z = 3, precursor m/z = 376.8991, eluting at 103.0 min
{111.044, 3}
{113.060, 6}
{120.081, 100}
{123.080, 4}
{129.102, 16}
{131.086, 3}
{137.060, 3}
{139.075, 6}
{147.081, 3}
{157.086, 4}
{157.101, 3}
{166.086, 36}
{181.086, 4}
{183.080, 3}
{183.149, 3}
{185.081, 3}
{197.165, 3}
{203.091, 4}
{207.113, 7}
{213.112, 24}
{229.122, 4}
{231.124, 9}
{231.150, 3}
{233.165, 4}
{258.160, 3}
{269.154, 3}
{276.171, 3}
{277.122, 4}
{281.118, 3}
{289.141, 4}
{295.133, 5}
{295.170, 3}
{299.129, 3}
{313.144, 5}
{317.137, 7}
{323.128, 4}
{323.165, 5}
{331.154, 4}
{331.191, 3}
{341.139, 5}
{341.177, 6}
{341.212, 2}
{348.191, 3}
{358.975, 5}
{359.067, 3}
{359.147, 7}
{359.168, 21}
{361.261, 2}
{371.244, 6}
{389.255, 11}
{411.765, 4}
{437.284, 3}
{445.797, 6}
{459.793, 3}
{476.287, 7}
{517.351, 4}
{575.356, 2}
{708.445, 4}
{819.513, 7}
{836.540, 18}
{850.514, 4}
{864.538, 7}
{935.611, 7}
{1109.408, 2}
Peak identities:
- imm F, 120.081
- y(1), 166.086
- b(2)-H2O, 258.160
- b(2), 276.171
- int. SFL, 348.191
- a(3), 361.261
- b(3)-H2O, 371.244
- b(3), 389.255
- int. FIKS, 476.287
- b(4), 517.351
- a(7), 836.540
- b(7), 864.538
Putative peptide: KFIKSFLVF, confident
Modified residues: none
Elemental formula: C59H89N11O11
Monoisotopic mass: 1127.6743 Da
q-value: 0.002
Residues whose order the peaks leave open: K1-F2, S5-L7

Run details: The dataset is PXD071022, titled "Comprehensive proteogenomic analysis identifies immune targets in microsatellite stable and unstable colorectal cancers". Organism of origin: Homo sapiens. Recorded for this sample: material: primary tumor tissue (sigmoid colon); clinical group: colon adenocarcinoma; extract: HLA class I peptides (W6/32 immunoprecipitation). No digest: the peptides were measured without adding a protease. For these measurements the instrument was Orbitrap Ascend.